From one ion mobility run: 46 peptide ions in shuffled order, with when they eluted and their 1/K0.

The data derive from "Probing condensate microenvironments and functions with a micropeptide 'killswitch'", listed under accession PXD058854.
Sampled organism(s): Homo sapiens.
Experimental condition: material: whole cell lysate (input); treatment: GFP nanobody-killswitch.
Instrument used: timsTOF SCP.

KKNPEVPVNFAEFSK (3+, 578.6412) RT 32.4 min; 1/K0 = 0.829
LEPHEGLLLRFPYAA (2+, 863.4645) RT 46.8 min; 1/K0 = 1.095
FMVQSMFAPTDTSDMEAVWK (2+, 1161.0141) RT 54.9 min; 1/K0 = 1.296
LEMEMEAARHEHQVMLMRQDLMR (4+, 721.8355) RT 36.5 min; 1/K0 = 0.934
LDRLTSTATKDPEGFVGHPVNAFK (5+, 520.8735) RT 32.6 min; 1/K0 = 0.891
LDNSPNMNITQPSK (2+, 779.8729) RT 23.6 min; 1/K0 = 1.024
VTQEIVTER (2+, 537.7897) RT 17.6 min; 1/K0 = 0.866
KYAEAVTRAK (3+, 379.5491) RT 11.1 min; 1/K0 = 0.707
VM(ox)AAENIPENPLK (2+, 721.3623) RT 30.1 min; 1/K0 = 0.990
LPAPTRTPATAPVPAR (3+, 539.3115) RT 23.7 min; 1/K0 = 0.882
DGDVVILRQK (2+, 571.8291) RT 22.2 min; 1/K0 = 0.916
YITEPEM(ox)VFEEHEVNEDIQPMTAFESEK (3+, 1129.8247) RT 47.0 min; 1/K0 = 1.093
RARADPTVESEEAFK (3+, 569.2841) RT 17.9 min; 1/K0 = 0.884
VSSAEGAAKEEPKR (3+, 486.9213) RT 10.9 min; 1/K0 = 0.825
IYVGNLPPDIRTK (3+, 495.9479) RT 32.0 min; 1/K0 = 0.785
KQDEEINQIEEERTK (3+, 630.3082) RT 17.5 min; 1/K0 = 0.880
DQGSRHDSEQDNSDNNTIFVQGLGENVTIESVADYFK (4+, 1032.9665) RT 57.1 min; 1/K0 = 0.952
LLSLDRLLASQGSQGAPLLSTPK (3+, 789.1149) RT 51.5 min; 1/K0 = 0.964
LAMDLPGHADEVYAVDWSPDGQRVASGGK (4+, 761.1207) RT 42.1 min; 1/K0 = 0.998
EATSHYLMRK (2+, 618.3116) RT 12.3 min; 1/K0 = 0.955
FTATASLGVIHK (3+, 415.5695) RT 29.2 min; 1/K0 = 0.762
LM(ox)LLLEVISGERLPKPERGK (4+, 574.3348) RT 45.6 min; 1/K0 = 0.813
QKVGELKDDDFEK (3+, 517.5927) RT 17.7 min; 1/K0 = 0.842
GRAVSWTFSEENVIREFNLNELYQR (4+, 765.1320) RT 53.9 min; 1/K0 = 0.970
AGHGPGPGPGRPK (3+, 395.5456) RT 10.6 min; 1/K0 = 0.651
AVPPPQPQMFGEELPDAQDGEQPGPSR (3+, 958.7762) RT 40.0 min; 1/K0 = 1.000
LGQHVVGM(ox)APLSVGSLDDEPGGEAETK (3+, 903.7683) RT 35.2 min; 1/K0 = 1.002
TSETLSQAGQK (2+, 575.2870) RT 12.0 min; 1/K0 = 0.887
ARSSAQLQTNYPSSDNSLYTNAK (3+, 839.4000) RT 24.6 min; 1/K0 = 0.987
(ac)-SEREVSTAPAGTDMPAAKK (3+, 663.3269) RT 19.5 min; 1/K0 = 0.940
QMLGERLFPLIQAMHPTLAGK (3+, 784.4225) RT 52.6 min; 1/K0 = 1.044
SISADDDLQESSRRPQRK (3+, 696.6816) RT 13.4 min; 1/K0 = 0.897
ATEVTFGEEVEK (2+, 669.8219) RT 26.7 min; 1/K0 = 0.968
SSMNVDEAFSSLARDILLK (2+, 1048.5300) RT 60.9 min; 1/K0 = 1.300
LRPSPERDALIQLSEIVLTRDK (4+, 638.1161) RT 49.1 min; 1/K0 = 0.936
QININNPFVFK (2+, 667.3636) RT 45.5 min; 1/K0 = 0.963
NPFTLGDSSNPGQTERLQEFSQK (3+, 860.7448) RT 36.0 min; 1/K0 = 0.979
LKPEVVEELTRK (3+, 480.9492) RT 27.2 min; 1/K0 = 0.796
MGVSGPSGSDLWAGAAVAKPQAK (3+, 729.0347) RT 35.9 min; 1/K0 = 1.022
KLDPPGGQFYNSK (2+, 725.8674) RT 23.9 min; 1/K0 = 0.994
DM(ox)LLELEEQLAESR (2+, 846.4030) RT 48.5 min; 1/K0 = 1.079
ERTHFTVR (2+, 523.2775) RT 12.2 min; 1/K0 = 0.872
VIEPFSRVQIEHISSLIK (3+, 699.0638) RT 46.4 min; 1/K0 = 0.959
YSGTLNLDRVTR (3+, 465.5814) RT 26.3 min; 1/K0 = 0.738
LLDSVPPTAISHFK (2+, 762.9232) RT 36.7 min; 1/K0 = 1.138
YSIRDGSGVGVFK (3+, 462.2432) RT 28.5 min; 1/K0 = 0.742